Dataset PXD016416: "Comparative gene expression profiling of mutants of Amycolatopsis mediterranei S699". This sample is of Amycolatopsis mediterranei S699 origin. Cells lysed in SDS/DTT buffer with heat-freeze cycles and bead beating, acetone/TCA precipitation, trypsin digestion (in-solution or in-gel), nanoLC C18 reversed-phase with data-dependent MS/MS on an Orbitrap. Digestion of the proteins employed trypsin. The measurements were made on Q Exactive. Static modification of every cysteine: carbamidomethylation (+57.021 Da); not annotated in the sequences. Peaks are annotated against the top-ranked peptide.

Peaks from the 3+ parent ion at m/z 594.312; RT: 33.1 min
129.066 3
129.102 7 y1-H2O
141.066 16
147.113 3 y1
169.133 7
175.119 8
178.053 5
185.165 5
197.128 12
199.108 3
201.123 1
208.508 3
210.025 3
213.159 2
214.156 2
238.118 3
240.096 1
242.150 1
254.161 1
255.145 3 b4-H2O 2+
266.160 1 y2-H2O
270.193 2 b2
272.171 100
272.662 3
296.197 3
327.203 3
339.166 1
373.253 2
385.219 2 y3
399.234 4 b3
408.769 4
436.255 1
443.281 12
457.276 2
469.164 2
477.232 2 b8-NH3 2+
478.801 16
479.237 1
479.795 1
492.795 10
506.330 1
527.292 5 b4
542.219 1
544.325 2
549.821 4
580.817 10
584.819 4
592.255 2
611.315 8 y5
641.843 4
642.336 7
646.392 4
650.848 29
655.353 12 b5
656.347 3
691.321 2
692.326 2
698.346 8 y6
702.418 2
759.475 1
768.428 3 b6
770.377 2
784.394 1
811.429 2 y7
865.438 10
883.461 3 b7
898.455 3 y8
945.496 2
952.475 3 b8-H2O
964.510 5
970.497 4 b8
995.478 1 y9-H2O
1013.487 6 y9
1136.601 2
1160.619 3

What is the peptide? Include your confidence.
{"RLEQQIDSLSPETHK": "high, 99%"}

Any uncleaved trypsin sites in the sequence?
The missed-cleavage count is 1, with no cut after R1.

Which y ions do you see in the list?
y1, y3, y5, y6, y7, y8 and y9.

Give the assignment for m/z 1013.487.
At m/z 1013.487 the ion is y9, which denotes the last 9 residues (DSLSPETHK), charge 1+.